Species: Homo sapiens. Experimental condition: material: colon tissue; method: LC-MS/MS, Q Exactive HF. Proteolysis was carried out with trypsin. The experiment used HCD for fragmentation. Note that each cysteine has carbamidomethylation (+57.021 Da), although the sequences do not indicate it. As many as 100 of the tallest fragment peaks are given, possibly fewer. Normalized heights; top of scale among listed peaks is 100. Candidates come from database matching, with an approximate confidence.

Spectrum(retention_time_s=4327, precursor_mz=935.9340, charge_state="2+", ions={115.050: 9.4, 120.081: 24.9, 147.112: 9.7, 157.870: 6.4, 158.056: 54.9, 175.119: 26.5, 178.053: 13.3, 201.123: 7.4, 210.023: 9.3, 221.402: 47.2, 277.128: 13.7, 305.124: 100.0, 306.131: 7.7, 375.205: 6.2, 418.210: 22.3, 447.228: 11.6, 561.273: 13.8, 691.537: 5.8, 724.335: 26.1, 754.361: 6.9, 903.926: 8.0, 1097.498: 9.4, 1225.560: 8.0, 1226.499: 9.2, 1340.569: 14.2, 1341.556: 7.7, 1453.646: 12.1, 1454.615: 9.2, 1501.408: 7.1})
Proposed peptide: [Carbamyl]-NFILDQCNVYNSGQR 0.90
Modified residues: carbamylation on the N-terminus; Formula: C78H119N25O27S; Calculated monoisotopic mass: 1869.8428 Da; Precursor mass error: +5.7 ppm; Matched intensity: 63%; Cleavages seen: 8 of 14; Stretches of unproven order: D5-V9, S12-Q14
Explained peaks: y1 at 175.119, y4 at 447.228, y5 at 561.273, y6 at 724.335, y11 at 1340.569, y12 at 1453.646, b1 at 158.056, b2 at 305.124, b3 at 418.210, a2 at 277.128, immonium F at 120.081